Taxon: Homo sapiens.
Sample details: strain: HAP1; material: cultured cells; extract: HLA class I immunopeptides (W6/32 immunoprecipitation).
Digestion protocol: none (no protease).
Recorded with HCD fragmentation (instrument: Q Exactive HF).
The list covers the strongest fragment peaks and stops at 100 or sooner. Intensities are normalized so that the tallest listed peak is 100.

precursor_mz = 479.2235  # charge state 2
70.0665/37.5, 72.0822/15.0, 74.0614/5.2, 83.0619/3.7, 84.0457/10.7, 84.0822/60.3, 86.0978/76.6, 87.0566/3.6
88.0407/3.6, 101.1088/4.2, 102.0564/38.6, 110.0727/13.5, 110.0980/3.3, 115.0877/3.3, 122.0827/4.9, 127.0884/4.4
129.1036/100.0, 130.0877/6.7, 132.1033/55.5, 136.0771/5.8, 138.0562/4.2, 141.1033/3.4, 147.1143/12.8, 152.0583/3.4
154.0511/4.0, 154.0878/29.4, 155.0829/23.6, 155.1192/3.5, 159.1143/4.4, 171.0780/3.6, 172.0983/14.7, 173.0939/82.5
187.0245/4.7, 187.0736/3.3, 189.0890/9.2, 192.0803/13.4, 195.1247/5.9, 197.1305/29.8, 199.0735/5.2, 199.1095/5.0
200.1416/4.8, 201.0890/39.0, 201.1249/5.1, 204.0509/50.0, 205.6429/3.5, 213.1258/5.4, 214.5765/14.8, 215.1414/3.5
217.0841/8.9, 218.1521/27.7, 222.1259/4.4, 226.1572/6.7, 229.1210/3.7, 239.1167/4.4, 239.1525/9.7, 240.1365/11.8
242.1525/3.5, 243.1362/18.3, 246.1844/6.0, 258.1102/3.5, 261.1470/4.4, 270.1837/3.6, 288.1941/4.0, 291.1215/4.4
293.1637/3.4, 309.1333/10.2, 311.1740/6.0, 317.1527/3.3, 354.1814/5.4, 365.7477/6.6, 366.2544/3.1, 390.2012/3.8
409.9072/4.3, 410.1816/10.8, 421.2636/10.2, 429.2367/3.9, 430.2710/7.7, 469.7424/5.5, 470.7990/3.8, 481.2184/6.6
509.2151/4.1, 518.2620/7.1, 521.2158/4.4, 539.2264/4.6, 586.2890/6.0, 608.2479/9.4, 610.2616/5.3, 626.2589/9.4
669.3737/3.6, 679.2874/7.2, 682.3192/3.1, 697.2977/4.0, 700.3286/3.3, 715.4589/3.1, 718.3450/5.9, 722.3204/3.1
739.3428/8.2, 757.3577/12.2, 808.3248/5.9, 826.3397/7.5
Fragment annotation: 74.0614 -> imm. T, 84.0457 -> imm. E-H2O, 86.0978 -> imm. L/I, 87.0566 -> imm. N, 102.0564 -> imm. E, 110.0727 -> imm. H, 132.1033 -> y1, 173.0939 -> a2, 201.0890 -> b2, 243.1362 -> y2-H2O, 258.1102 -> b3, 261.1470 -> y2, 309.1333 -> internal-GNH, 410.1816 -> internal-GNHT, 481.2184 -> a5, 509.2151 -> b5, 586.2890 -> y5, 610.2616 -> b6, 679.2874 -> b7-H2O, 682.3192 -> y6-H2O, 697.2977 -> b7, 700.3286 -> y6, 739.3428 -> y7-H2O, 757.3577 -> y7, 808.3248 -> b8-H2O, 826.3397 -> b8
Assignment: AEGNHTSEL, 99%
Mods: none; Formula: C38H60N12O17; Monoisotopic mass: 956.4199 Da; Precursor mass error: +13.1 ppm; Explained intensity: 38%; Bond coverage: 7 of 8; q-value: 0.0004; Protein: Protein DOP1A (DOP1A, Q5JWR5); Protein's organism: Homo sapiens; Order taken from the database: A1-E2